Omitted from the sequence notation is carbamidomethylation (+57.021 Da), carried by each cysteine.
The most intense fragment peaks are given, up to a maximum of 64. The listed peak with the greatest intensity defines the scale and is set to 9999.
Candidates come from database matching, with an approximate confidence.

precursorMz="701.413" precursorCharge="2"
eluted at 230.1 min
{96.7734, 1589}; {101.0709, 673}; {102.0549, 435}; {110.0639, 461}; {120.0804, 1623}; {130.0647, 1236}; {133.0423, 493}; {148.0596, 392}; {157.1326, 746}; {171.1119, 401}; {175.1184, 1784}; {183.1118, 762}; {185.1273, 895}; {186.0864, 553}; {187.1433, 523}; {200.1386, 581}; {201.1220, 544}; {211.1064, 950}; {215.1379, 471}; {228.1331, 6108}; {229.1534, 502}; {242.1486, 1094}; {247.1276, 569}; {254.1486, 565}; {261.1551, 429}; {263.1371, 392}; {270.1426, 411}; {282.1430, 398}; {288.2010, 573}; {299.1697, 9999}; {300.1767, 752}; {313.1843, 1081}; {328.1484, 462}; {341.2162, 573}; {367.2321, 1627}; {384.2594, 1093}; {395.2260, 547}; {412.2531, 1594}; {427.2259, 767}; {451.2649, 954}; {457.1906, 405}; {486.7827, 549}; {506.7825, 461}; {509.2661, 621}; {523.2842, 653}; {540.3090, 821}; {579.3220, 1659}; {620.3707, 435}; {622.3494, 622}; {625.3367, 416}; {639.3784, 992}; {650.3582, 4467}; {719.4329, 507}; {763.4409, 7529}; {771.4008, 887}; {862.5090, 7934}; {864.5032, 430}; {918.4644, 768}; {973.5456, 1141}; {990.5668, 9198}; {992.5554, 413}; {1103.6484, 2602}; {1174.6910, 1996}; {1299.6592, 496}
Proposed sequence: LNALQVIAQYLR
How sure: 0.99
Modifications: none
Bonds covered: 10 of 11
Neutral mass: 1400.811 Da
Order not shown by the fragments: L1-N2
Interpreted peaks: 299.1697 = b3, 990.5668 = y8, 862.5090 = y7, 763.4409 = y6, 228.1331 = b2, 650.3582 = y5, 1103.6484 = y9, 1174.6910 = y10, 175.1184 = y1, 579.3220 = y4, 412.2531 = b4, 973.5456 = y8-NH3, 242.1486 = int. LQ, 384.2594 = a4, 313.1843 = int. ALQ, 639.3784 = b6, 451.2649 = y3, 211.1064 = b2-NH3, 185.1273 = int. AL, 540.3090 = b5, 427.2259 = int. NALQ, 157.1326 = int. AL-CO, 101.0709 = imm. Q, 523.2842 = b5-NH3, 622.3494 = b6-NH3, 200.1386 = a2, 341.2162 = int. LQV, 288.2010 = y2, 186.0864 = int. NA, 395.2260 = b4-NH3, 282.1430 = b3-NH3

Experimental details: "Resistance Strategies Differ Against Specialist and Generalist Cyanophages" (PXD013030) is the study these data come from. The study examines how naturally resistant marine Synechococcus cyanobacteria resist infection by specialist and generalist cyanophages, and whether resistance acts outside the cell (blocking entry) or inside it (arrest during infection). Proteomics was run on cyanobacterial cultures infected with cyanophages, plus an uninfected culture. Sample conditions: organism: Synechococcus; treatment: cyanophage infection. The peptides result from digestion with trypsin. Recorded with HCD fragmentation (instrument: Q Exactive).